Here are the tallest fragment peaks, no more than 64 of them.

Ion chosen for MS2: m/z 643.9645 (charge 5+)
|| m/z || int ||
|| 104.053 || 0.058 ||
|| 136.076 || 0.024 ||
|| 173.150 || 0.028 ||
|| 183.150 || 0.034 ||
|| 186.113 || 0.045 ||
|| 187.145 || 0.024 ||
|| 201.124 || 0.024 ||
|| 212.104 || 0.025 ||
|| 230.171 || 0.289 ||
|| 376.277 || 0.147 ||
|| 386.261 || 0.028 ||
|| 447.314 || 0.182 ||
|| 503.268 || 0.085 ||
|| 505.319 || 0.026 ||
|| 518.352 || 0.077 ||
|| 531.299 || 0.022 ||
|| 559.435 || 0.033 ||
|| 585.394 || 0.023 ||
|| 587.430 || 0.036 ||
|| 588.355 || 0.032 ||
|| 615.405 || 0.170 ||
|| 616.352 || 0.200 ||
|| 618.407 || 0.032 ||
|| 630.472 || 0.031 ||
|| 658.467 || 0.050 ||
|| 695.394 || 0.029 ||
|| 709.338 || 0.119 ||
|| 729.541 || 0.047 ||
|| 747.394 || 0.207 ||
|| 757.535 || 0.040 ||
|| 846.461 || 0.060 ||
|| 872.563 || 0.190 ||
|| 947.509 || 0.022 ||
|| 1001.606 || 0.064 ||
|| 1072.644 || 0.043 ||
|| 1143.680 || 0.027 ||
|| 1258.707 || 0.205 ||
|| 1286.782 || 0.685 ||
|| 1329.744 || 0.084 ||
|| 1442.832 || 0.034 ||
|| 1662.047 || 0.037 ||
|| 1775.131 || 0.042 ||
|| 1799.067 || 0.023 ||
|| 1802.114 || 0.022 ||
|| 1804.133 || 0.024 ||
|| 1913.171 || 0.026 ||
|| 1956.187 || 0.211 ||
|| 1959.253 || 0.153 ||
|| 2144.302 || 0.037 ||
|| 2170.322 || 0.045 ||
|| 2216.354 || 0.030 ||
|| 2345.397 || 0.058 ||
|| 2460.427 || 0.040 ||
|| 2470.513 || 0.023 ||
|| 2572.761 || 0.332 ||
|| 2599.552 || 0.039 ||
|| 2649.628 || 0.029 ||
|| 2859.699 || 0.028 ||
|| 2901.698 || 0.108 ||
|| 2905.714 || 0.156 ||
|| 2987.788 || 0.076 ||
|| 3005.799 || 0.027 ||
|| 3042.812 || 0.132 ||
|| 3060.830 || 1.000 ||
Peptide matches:
- (tmt)-DASLMVTNDGATILK(tmt)NIGVDNPAAK(tmt) 90%
Modifications: a TMT 6/10/11-plex tag on the N-terminus, a TMT 6/10/11-plex tag on K15 and a TMT 6/10/11-plex tag on K25
Chemical formula: C131[13C]12H242N33[15N]3O44S
Monoisotopic mass: 3214.7840 Da
Precursor mass error: +0.7 ppm
Intensity explained: 24%
Backbone bonds with an ion: 9 of 24
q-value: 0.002
Protein: T-complex protein 1 subunit beta (CCT2, P78371)
Protein's organism: Homo sapiens
Fragment assignments:
104.053,imm M
230.171,cleaved tag
376.277,y1
447.314,y2
503.268,b3
518.352,y3
588.355,a4
615.405,y4
616.352,b4
747.394,b5
846.461,b6
947.509,b7

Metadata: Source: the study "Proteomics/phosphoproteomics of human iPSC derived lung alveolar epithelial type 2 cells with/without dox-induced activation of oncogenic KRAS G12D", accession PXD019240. Sampled organism(s): Homo sapiens. The sample: strain: iPSC line with NKX2-1 GFP and SFTPC tdTomato reporters; material: iPSC-derived alveolar epithelial type 2 cells; genotype: doxycycline-inducible KRAS G12D in AAVS1; extract: whole proteome; tmt mix: doxycycline vs vehicle. Proteins were cut into peptides with trypsin. The instrument was Q Exactive HF-X. Processing: isotope clusters collapsed and converted to charge 1; other peaks left as measured.